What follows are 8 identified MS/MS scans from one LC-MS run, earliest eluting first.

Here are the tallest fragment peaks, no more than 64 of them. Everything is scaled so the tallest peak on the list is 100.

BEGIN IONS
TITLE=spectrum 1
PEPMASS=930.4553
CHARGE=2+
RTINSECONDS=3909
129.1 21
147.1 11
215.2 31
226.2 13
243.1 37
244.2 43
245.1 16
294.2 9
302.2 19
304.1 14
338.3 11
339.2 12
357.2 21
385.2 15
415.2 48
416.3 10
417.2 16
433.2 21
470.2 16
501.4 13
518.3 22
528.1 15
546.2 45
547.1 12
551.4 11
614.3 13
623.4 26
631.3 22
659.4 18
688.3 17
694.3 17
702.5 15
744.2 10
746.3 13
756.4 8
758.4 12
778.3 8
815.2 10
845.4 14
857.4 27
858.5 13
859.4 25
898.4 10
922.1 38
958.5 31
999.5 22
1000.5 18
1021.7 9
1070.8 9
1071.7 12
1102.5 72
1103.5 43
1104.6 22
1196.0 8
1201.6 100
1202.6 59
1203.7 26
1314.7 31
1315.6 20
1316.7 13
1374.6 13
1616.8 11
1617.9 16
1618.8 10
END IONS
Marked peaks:
  129.1 y_1-H2O
  147.1 y_1
  215.2 a_2
  226.2 y_2-H2O
  243.1 b_2
  244.2 y_2
  339.2 y_3-H2O
  357.2 y_3
  415.2 b_4
  416.3 b_4 M+1
  528.1 b_5-H2O
  546.2 b_5
  547.1 b_5 M+1
  623.4 y_5
  631.3 a_6
  659.4 b_6
  694.3 y_6
  758.4 b_7
  857.4 y_7
  858.5 y_7 M+1
  999.5 y_9
  1102.5 y_10
  1103.5 y_10 M+1
  1201.6 y_11
  1202.6 y_11 M+1
  1314.7 y_12
  1315.6 y_12 M+1
  1374.6 b_13
  1616.8 b_15
  1617.9 y_15
  1618.8 y_15 M+1
Ranking:
#1 IEGDMIVCAAYAHELPK [probable, 90%]

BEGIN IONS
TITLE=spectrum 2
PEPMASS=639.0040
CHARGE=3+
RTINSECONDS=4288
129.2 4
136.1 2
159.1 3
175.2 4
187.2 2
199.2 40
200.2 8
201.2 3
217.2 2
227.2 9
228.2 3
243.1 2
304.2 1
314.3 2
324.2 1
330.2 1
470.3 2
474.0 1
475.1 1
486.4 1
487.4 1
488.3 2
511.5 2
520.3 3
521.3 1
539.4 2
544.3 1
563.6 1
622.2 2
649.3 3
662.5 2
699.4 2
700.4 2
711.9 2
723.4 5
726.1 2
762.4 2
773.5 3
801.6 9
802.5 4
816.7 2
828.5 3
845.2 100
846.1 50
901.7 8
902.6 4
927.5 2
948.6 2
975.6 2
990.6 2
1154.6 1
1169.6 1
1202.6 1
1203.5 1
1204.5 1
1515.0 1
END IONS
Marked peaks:
  175.2 y_1
  199.2 a_2
  227.2 b_2
  314.3 b_3
  470.3 b_5
  520.3 y_4
  649.3 y_5
  723.4 y_12²⁺
  801.6 y_14²⁺
  845.2 y_15²⁺
  901.7 y_16²⁺
  990.6 y_8
  1202.6 y_10
Ranking:
#1 LISGVSRPDEVLECIER [probable, 90%]

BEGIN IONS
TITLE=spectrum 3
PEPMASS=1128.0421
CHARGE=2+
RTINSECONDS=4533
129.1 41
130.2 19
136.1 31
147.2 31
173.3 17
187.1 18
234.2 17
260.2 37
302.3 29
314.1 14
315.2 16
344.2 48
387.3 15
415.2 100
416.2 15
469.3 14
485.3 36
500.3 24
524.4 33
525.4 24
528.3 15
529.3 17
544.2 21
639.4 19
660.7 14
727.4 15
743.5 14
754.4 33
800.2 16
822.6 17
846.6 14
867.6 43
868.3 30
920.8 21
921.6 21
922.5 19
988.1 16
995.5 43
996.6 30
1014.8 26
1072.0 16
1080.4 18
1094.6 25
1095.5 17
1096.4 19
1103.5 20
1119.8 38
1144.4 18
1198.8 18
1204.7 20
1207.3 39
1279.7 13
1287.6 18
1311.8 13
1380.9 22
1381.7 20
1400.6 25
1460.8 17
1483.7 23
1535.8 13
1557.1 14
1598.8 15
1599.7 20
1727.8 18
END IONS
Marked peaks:
  129.1 y_1-H2O
  136.1 immonium Y
  147.2 y_1
  260.2 y_2
  344.2 b_3
  387.3 a_4
  415.2 b_4
  416.2 b_4 M+1
  500.3 a_5
  524.4 y_4
  528.3 b_5
  639.4 y_5 or b_6-H2O
  754.4 y_6
  867.6 y_7
  995.5 y_8
  996.6 y_8 M+1
  1094.6 y_9
  1095.5 y_9 M+1
  1144.4 b_11-NH3
  1279.7 y_11
  1380.9 y_12
  1483.7 y_13 or b_14-H2O
  1598.8 y_14 or b_15-H2O
  1599.7 b_15-NH3
  1727.8 y_15
Ranking:
#1 LDDAIEDCTNAVKLDDTYIK [probable, 90%]

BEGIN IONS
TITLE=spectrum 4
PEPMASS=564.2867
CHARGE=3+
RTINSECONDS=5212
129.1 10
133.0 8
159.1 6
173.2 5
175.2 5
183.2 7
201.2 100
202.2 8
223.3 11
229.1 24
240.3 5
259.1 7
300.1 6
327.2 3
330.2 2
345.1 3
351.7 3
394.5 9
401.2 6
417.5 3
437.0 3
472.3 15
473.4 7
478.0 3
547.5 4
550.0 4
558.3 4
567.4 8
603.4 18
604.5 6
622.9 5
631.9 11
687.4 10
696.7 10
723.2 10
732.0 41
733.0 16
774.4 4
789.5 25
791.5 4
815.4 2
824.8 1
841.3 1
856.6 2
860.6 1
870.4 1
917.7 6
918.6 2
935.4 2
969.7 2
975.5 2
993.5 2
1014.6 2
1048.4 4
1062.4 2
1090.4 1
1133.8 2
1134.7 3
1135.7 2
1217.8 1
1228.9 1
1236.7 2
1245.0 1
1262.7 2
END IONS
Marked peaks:
  159.1 immonium W
  175.2 y_1
  201.2 a_2
  229.1 b_2
  300.1 b_3
  472.3 y_4
  558.3 b_5
  567.4 y_9²⁺
  603.4 y_5
  604.5 y_5 M+1
  622.9 y_10-H2O²⁺
  631.9 y_10²⁺
  687.4 y_11-H2O²⁺
  696.7 y_11²⁺
  723.2 y_12-H2O²⁺ or y_12-NH3²⁺
  732.0 y_12²⁺
  774.4 b_7
  789.5 y_6
  1262.7 y_10
Ranking:
#1 DLAEESEKWMAIIR [confident, 99%]
Backbone bonds with an ion: 9 of 13

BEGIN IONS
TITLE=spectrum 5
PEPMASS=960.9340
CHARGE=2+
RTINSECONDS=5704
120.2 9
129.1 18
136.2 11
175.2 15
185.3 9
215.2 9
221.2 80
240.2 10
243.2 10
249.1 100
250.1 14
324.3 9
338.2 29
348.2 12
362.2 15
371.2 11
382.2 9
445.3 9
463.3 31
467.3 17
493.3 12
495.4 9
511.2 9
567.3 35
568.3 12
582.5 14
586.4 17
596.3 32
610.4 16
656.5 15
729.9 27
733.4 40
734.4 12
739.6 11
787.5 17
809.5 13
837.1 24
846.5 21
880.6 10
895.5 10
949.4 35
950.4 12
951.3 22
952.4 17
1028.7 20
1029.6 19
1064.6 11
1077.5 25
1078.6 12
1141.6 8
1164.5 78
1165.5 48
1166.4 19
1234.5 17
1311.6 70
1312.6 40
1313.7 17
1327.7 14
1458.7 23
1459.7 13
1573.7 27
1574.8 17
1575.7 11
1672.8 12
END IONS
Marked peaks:
  120.2 immonium F
  136.2 immonium Y
  175.2 y_1
  221.2 a_2
  249.1 b_2
  338.2 y_2
  348.2 b_3
  445.3 b_4-H2O
  463.3 b_4
  467.3 y_3
  596.3 y_4
  610.4 b_5
  656.5 y_10²⁺
  729.9 y_11²⁺
  733.4 y_5
  734.4 y_5 M+1
  787.5 y_12²⁺
  837.1 y_13²⁺
  846.5 y_6
  949.4 y_7
  950.4 y_7 M+1
  1077.5 y_8
  1078.6 y_8 M+1
  1164.5 y_9
  1165.5 y_9 M+1
  1311.6 y_10
  1312.6 y_10 M+1
  1458.7 y_11
  1459.7 y_11 M+1
  1573.7 y_12
  1574.8 y_12 M+1
  1672.8 y_13
Ranking:
#1 TFVDFFSQCLHEEYR [probable, 90%]

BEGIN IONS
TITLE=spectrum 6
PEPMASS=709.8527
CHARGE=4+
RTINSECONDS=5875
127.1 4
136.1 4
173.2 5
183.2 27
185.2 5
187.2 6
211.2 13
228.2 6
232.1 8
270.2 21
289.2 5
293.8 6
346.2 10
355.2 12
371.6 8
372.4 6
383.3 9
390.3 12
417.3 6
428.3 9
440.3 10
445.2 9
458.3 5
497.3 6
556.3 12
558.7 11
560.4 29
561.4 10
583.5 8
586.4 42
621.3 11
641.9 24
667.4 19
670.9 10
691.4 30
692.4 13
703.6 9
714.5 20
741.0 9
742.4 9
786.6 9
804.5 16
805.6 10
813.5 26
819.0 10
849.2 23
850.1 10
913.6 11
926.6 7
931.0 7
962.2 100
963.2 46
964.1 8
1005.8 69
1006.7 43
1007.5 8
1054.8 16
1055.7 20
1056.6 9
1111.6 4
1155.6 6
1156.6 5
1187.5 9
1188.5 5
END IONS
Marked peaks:
  136.1 immonium Y
  173.2 b_2
  232.1 y_2
  270.2 b_3
  346.2 y_7²⁺
  355.2 a_4
  383.3 b_4
  390.3 y_4
  440.3 b_5
  497.3 b_6
  560.4 y_6
  561.4 y_6 M+1
  641.9 y_18³⁺
  670.9 y_19³⁺
  691.4 y_7
  692.4 y_7 M+1
  703.6 y_13²⁺
  786.6 y_8-H2O
  804.5 y_8
  805.6 y_8 M+1
  819.0 y_24³⁺
  849.2 y_16²⁺
  913.6 y_17²⁺
  962.2 y_18²⁺
  1005.8 y_19²⁺
  1054.8 y_10
  1155.6 y_11
  1156.6 y_11 M+1
Ranking:
#1 GDPLGGCQVSPEGYAHLTHLLMGLASGR [probable, 90%]

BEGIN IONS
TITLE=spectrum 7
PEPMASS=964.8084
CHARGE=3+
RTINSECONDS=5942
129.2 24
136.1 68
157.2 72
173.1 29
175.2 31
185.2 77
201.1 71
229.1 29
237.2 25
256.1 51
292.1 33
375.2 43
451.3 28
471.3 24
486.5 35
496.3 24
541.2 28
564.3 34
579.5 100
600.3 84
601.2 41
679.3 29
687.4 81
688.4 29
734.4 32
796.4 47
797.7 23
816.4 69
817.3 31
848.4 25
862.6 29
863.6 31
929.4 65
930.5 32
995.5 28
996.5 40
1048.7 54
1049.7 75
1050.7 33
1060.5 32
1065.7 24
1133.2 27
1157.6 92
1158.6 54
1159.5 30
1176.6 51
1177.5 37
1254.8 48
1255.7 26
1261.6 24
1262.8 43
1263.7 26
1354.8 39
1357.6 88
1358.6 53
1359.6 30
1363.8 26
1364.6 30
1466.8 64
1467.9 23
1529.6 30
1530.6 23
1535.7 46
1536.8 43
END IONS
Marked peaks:
  157.2 a_2 or y_1-H2O
  175.2 y_1
  185.2 b_2
  256.1 b_3
  375.2 y_3
  541.2 b_6
  579.5 y_11²⁺
  600.3 y_6
  601.2 y_6 M+1
  679.3 y_13²⁺
  687.4 y_7
  688.4 y_7 M+1
  816.4 y_8
  817.3 y_8 M+1
  929.4 y_9
  930.5 y_9 M+1
  1060.5 y_10
  1133.2 y_22²⁺
  1157.6 y_11
  1158.6 y_11 M+1
  1176.6 y_23²⁺
  1254.8 y_25²⁺
  1354.8 y_27²⁺
  1357.6 y_13
  1358.6 y_13 M+1
  1363.8 b_14
  1529.6 y_15
  1530.6 y_15 M+1
  1535.7 b_16
  1536.8 b_16 M+1
Ranking:
#1 ALAEGVSASLHTLLGDPCPMLESPGAPCR [probable, 90%]

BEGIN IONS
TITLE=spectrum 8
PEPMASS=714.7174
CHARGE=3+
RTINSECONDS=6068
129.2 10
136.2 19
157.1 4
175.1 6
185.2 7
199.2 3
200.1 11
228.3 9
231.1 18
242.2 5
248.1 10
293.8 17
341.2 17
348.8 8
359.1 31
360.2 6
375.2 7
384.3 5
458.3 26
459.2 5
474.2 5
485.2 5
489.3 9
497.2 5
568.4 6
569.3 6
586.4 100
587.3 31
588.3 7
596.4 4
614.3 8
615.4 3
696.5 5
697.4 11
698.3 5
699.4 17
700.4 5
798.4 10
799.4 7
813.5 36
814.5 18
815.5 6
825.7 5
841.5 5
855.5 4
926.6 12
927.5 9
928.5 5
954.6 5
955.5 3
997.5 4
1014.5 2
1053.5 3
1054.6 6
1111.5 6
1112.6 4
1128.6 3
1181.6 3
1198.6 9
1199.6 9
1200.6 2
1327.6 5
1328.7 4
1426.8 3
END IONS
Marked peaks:
  129.2 y_1-H2O
  359.1 y_6²⁺ or b_6²⁺
  458.3 b_4
  569.3 b_5-H2O
  699.4 y_6-NH3 or b_6-NH3
  813.5 y_7
  814.5 y_7 M+1
  926.6 y_8
  1198.6 b_10-H2O
Ranking:
#1 SWALEEWKEGLPTRALQK [probable, 90%]
Backbone bonds with an ion: 3 of 17

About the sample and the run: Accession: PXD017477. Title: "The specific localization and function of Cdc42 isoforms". Biological source: Homo sapiens. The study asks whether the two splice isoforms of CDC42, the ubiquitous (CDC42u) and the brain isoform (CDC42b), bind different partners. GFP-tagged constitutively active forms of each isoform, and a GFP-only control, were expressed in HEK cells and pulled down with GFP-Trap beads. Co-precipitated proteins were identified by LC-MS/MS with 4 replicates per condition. Protein digestion was performed with trypsin. Measured on Orbitrap Fusion (HCD). MS2 resolution: low (0.5 m/z tolerance).